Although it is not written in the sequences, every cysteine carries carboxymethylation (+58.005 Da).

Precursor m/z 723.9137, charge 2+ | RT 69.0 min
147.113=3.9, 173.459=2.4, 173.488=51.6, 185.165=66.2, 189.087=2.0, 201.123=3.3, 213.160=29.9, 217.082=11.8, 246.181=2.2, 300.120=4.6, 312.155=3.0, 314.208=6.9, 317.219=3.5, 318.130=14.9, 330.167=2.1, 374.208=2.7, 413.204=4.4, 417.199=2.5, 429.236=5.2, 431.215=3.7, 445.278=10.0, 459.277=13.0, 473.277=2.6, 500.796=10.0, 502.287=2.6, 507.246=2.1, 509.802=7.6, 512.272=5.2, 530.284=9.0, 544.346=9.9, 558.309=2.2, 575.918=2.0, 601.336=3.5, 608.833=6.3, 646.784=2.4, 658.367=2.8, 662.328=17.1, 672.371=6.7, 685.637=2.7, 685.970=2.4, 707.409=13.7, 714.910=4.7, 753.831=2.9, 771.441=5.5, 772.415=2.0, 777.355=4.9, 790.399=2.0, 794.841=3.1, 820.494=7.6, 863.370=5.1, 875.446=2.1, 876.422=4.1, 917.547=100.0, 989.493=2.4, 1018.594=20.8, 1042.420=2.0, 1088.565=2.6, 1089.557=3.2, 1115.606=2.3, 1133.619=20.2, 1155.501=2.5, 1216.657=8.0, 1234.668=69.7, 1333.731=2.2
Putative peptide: LVTDTPLYVQAVK
Chance of being right: 99%
Mods: none
Precursor error: -0.1 ppm
Residues the ladder does not order: none
Fragment assignments: 147.113 y1 | 246.181 y2 | 317.219 y3 | 445.278 y4 | 544.346 y5 | 707.409 y6 | 820.494 y7 | 917.547 y8 | 459.277 y8++ | 1018.594 y9 | 509.802 y9++ | 1133.619 y10 | 1234.668 y11 | 1333.731 y12 | 213.160 b2 | 314.208 b3 | 429.236 b4 | 530.284 b5 | 500.796 y9-H2O++ | 1115.606 y10-H2O | 558.309 y10-H2O++ | 1216.657 y11-H2O | 608.833 y11-H2O++ | 658.367 y12-H2O++ | 512.272 b5-H2O | 185.165 a2 | 502.287 a5 | 714.910 prec-H2O++ | 189.087 int(TD-CO) | 201.123 int(VT) | 217.082 int(TD) | 300.120 int(TDT-H2O) | 318.130 int(TDT) | 374.208 int(PLY) | 417.199 int(VTDT) | 473.277 int(PLYV) | 601.336 int(PLYVQ) | 672.371 int(PLYVQA)

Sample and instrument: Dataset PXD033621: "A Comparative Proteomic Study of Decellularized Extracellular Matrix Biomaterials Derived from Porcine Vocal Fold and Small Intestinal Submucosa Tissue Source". This one is from Sus scrofa. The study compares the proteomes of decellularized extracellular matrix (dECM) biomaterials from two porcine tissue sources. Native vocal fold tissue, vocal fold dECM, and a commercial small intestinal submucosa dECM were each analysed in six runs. Conditions of this sample: material: vocal fold; treatment: native (not decellularized). Proteins were cut into peptides with trypsin. Spectrometer: Orbitrap Fusion.